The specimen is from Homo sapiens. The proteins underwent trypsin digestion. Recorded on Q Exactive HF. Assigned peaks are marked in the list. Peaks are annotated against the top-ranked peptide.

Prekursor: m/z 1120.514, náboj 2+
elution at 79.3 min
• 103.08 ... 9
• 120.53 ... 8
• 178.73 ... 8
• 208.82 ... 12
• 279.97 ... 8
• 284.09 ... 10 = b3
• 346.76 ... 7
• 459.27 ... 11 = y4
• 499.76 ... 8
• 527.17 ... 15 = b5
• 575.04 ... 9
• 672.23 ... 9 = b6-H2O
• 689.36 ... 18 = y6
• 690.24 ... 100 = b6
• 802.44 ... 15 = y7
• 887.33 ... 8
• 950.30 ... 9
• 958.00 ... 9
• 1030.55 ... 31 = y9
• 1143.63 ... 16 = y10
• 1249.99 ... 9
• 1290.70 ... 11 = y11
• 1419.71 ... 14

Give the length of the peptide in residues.
Peptide length = 19 residues.

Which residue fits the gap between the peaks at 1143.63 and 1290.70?
Spacing 147.07 -> phenylalanine (F), residue mass 147.07.

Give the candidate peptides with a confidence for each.
* (-17.03)-QGDENYMEFLEVLTEGLNR [near certain]

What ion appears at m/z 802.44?
mz=802.44; ion=y7; description=the last 7 residues (LTEGLNR), charge 1+